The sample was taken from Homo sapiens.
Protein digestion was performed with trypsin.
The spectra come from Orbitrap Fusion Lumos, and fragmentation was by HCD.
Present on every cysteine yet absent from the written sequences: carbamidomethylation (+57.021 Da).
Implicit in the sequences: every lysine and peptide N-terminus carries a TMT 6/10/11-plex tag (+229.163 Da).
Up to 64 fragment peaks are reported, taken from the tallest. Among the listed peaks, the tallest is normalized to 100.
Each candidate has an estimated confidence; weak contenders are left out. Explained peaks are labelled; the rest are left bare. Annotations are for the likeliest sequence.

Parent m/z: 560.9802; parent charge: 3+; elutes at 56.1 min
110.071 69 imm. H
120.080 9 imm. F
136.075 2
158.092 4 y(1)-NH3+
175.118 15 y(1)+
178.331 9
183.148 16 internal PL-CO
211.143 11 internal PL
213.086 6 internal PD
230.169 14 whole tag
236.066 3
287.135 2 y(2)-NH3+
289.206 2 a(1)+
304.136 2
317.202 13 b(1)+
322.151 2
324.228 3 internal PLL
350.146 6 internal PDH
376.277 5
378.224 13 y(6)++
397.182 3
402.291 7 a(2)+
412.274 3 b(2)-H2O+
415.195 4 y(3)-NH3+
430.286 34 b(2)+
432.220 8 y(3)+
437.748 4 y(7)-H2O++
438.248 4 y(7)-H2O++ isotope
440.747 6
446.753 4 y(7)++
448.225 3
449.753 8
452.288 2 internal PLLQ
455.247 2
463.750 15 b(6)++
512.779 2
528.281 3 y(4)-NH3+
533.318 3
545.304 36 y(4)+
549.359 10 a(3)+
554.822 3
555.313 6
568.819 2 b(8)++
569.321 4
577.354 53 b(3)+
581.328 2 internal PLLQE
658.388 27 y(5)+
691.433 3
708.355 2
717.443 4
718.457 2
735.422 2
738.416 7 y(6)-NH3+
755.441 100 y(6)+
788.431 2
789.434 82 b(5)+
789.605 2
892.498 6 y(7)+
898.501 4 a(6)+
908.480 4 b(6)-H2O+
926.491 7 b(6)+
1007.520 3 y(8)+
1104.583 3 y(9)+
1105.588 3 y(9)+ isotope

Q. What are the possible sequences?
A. SLFPDHPLLQER, 0.99

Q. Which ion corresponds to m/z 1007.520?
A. The peak at m/z 1007.520 is the ion y(8)+, which here means the last 8 residues (DHPLLQER), charge 1+.

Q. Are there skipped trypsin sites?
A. Zero missed sites.

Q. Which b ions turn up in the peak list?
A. b1, b2, b3, b5, b6 and b8.